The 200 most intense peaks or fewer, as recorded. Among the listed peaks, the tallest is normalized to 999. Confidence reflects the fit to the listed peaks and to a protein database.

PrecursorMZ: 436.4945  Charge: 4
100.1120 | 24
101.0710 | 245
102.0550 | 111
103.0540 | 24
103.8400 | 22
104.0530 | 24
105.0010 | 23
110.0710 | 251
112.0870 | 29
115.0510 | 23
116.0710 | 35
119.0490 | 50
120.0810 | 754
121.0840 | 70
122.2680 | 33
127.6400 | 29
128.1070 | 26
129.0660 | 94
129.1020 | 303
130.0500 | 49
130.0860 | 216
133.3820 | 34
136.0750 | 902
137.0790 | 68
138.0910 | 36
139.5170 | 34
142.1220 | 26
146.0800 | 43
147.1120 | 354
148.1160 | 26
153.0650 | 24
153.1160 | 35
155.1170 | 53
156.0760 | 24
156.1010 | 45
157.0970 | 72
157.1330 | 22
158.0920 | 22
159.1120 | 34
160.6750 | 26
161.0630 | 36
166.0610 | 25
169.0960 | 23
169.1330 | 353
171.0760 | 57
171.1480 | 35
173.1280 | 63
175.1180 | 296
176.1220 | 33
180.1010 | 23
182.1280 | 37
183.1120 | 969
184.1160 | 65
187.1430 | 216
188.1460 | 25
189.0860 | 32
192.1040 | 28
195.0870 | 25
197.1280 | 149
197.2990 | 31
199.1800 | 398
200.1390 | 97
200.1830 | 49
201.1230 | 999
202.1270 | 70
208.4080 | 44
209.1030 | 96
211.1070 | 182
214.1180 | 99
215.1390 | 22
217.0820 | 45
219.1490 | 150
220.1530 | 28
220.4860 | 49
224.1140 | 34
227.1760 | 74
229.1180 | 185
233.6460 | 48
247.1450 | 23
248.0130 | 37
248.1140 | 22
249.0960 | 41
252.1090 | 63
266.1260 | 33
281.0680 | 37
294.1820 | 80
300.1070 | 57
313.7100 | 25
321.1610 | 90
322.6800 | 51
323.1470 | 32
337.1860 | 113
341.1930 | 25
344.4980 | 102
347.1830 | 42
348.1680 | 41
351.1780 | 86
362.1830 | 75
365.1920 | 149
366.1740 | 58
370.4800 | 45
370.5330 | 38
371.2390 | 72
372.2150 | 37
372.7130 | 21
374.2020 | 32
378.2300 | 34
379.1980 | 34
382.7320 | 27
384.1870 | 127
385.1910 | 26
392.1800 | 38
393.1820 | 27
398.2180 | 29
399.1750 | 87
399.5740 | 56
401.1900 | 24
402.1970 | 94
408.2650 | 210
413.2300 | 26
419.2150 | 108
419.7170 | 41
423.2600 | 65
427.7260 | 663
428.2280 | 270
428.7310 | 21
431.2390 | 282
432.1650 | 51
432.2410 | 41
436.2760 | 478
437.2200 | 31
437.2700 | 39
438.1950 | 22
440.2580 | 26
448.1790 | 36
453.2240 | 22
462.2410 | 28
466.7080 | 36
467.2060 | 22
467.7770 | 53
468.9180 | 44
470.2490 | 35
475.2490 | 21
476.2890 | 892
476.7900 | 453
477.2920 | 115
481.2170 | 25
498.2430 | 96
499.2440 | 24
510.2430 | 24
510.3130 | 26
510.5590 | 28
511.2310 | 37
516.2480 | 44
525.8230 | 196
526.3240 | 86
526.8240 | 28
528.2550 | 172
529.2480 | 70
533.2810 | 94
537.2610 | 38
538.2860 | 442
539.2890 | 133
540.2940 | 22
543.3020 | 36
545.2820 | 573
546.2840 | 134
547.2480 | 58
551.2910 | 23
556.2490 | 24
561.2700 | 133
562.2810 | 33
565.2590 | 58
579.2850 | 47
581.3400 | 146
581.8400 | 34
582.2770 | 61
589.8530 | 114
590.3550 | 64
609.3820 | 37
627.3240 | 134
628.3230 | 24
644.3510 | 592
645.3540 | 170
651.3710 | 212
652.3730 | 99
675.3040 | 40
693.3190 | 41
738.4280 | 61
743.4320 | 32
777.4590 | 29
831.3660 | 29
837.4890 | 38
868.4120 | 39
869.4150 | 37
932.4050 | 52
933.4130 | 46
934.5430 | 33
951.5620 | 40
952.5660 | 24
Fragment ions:
101.07,immonium Q
102.06,immonium E
112.09,immonium R-NH3
129.10,a2
136.08,immonium Y
137.08,immonium Y iso1
157.10,b2
158.09,y1-NH3
175.12,y1
176.12,y1 iso1
214.12,b3
313.71,y5++
371.24,y3
374.20,a5
378.23,y6++
384.19,b5-H2O
385.19,b5-H2O iso1
402.20,b5
467.78,y8-NH3++
476.29,y8++
476.79,y8++ iso1
477.29,y8++ iso2
510.31,y4-NH3
525.82,y9++
526.32,y9++ iso1
526.82,y9++ iso2
537.26,a6
547.25,b6-H2O
565.26,b6
581.34,y10-NH3++
581.84,y10-NH3++ iso1
589.85,y10++
590.36,y10++ iso1
609.38,y5-NH3
675.30,b7-H2O
693.32,b7
738.43,y6-NH3
837.49,y7-NH3
934.54,y8-NH3
951.56,y8
952.57,y8 iso1
Putative peptide: VGGSTYQVPVEVRPVR (confident, 99%)
Molecular formula: C77H127N23O23 | Theoretical neutral mass: 1741.9475 Da | Mass error: +0.8 ppm | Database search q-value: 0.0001 | Neutral mass: 1741.949 Da | Stretches of unproven order: V1-G2, S4-T5, P9-V10, V12-R13, P14-V15

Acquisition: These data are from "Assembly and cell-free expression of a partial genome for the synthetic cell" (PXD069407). The sample: material: cell-free expression reaction (PURE system); time: 16 h at 37 °C; extract: tryptic digest. The protease used was trypsin. The data come from Q Exactive.